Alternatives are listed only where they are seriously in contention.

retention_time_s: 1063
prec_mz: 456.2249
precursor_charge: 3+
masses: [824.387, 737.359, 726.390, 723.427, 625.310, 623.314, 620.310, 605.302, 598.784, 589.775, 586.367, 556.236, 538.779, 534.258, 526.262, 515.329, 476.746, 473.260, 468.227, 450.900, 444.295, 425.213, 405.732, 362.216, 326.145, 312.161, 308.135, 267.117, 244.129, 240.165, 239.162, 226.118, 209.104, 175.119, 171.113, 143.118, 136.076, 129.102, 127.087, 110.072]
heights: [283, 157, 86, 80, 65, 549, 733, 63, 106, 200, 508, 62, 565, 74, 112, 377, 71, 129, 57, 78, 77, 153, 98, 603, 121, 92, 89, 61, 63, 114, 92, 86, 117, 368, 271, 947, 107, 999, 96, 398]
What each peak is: 136.076 (immonium Y), 143.118 (a2+), 171.113 (b2+), 175.119 (y1+), 312.161 (y5++), 425.213 (y3+), 476.746 (y8++), 526.262 (y4+), 534.258 (y9++), 589.775 (y10-H2O++), 598.784 (y10++), 605.302 (y5-H2O+), 623.314 (y5+), 737.359 (y6+), 824.387 (y7+)
Call: AVEDKSNPTSYR
Assignment confidence: 99%
Error: +0.3 ppm
Explained intensity: 38%
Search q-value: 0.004
From protein: Nucleotidyltransferase domain protein (Maut_01680, A0A1D7XB33)
Location: 9-20
Species: Neomoorella thermoacetica
Precursor neutral mass: 1365.653 Da
Stretches of unproven order: A1-V2, S10-Y11

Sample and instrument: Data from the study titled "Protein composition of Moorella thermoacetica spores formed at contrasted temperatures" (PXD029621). Organism of origin: Moorella thermoacetica ATCC 39073. The sample: strain: ATCC 39073; material: spores; treatment: sporulation at 55 °C; medium: meat liver agar; extract: total spore protein extract. Digest: trypsin. Acquisition details: instrument Exactive Plus, fragmentation HCD.